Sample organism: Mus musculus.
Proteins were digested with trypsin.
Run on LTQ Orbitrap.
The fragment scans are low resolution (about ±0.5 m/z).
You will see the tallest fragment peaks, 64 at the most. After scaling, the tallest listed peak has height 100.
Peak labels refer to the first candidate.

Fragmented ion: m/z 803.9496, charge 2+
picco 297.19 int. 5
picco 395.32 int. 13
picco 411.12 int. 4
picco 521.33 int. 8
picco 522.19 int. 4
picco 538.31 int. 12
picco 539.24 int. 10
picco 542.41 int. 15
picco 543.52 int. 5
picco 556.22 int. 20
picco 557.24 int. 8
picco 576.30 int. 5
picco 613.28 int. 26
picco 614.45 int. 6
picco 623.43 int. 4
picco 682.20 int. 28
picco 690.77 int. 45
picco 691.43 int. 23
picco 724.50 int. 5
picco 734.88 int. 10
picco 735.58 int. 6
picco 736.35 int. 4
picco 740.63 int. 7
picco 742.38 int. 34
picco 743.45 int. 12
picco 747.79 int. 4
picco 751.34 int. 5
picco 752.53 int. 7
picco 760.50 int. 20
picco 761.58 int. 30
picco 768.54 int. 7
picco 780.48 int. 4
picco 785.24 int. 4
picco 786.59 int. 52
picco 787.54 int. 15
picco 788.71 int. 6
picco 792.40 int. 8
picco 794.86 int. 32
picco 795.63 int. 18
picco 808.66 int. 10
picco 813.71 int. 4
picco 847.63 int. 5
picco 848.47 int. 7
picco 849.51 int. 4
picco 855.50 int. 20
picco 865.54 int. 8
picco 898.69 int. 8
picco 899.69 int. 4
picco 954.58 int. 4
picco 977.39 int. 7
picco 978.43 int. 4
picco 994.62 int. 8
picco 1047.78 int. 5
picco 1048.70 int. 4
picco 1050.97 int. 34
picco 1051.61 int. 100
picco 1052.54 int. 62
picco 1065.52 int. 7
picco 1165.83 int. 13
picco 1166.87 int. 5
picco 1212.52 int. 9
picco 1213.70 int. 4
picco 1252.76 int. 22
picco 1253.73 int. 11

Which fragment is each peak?
395.32 y4, 542.41 y5, 613.28 y6, 742.38 y7, 855.50 y8, 954.58 y9, 1051.61 y10, 1165.83 y11, 1252.76 y12, 690.77 y13^2, 556.22 b5, 752.53 b7, 865.54 b8, 994.62 b9, 1065.52 b10, 1212.52 b11, 538.31 b5-H2O, 735.58 b7-NH3, 847.63 b8-H2O, 848.47 b8-NH3, 1047.78 b10-H2O, 794.86 precursor-H2O^2, 543.52 y5 M+1, 557.24 b5 M+1, 614.45 y6 M+1, 743.45 y7 M+1, 849.51 b8-NH3 M+1, 1052.54 y10 M+1, 1166.87 y11 M+1, 1213.70 b11 M+1, 1253.73 y12 M+1

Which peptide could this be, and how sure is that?
LLQSNPVLEAFGNAK[Label:13C(6)]
Match probability: 99%

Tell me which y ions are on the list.
y4, y5, y6, y7, y8, y9, y10, y11, y12 and y13.